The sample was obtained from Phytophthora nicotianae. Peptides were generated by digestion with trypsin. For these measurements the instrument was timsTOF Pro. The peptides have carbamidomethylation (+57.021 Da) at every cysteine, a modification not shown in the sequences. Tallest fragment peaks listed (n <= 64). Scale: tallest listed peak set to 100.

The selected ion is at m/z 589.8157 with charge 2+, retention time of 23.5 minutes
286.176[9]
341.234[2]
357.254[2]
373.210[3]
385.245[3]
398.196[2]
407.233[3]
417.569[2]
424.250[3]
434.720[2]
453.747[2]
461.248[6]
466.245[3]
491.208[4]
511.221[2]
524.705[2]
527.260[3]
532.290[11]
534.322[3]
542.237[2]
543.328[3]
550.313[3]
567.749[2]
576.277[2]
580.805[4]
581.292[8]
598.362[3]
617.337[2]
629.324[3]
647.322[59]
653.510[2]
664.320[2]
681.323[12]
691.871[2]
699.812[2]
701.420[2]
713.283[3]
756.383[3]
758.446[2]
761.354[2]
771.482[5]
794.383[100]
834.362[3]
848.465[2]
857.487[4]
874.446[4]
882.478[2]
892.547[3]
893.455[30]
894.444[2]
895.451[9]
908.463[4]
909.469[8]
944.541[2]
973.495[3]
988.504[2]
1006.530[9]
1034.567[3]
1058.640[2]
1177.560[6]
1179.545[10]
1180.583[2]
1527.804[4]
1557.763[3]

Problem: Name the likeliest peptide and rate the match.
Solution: TALVFN[Deamidated]ATGAGR, very strong, 99%

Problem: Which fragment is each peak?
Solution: b3 286.176; a4 357.254; b4 385.245; y5 461.248; y6 532.290; precursor-H2O++ 580.805; precursor-NH3++ 581.292; b6-H2O 629.324; y7 647.322; y8 794.383; y9 893.455; y10-H2O 988.504; y10 1006.530

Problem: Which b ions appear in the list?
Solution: b3 and b4.